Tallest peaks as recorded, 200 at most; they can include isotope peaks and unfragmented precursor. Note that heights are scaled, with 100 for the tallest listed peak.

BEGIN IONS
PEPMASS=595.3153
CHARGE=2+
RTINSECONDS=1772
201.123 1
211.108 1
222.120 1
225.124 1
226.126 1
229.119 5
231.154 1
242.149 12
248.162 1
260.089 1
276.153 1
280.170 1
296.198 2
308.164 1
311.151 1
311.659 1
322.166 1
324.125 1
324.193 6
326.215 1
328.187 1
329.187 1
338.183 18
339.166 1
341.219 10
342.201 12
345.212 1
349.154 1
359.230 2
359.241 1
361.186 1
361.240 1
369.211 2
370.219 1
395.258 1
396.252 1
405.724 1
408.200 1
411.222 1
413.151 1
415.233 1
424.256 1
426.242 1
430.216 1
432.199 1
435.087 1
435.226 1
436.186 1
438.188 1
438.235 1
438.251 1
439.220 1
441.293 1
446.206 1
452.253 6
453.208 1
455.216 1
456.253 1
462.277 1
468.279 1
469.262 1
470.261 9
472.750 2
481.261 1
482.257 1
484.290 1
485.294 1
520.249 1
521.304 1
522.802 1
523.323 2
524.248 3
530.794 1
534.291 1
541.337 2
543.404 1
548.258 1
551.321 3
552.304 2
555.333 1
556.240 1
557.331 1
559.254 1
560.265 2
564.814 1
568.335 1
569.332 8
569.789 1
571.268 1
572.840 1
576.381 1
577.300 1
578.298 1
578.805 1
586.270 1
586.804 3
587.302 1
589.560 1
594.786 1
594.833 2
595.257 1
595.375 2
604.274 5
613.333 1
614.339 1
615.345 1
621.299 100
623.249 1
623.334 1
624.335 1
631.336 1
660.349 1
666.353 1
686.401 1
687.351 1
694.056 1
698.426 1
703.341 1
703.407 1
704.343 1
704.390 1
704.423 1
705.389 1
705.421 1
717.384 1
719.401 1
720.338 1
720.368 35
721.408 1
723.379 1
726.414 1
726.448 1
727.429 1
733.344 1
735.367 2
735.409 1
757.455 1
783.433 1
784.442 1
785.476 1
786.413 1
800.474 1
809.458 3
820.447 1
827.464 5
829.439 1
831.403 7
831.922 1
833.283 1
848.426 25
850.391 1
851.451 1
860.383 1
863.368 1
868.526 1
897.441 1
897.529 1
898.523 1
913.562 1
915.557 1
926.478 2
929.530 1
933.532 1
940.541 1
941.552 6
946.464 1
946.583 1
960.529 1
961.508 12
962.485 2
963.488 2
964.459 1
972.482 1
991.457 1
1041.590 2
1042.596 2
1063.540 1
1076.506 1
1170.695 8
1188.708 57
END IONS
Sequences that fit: {"EVLQVPADYR": "firm, 99%"}
Mods: none; Bond coverage: 8 of 9; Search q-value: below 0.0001; Protein match: phosphoserine transaminase (serC, Q57BJ3); Organism: Brucella abortus; Order taken from the database: Y9-R10
Fragment matches:
201.123  a2
211.108  b2-H2O
229.119  b2
242.149  int LQ
311.151  y5 2+
324.193  b3-H2O
338.183  y2
341.219  int VLQ
342.201  b3
436.186  y3-NH3
452.253  b4-H2O
453.208  y3
470.261  b4
472.750  y8-NH3 2+
481.261  y8 2+
524.248  y4
530.794  y9 2+
541.337  a5
551.321  b5-H2O
552.304  b5-NH3
569.332  b5
586.804  parent-NH3 2+
587.302  parent-NH3 2+ M+1
604.274  y5-NH3
621.299  y5
703.341  y6-NH3
704.343  y6-NH3 M+1
719.401  b7-H2O
720.368  y6
831.403  y7-NH3
848.426  y7
961.508  y8
Further peaks fit a co-eluting peptide: RVLDELTLTK, 2+, precursor 594.35. Ions: y2 248.162, b4 484.290, b5 613.333, y6 704.423, b6 726.414, b7 827.464, b8 940.541, b9 1041.590

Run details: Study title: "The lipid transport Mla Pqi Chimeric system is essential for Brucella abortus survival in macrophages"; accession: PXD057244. Biological source: Brucella abortus. Sample details: material: cell lysate; extract: Strep-tag affinity pull-down of MpcA (MagStrep XT beads). Protein cleavage by trypsin. What were the spectra measured on? timsTOF Pro.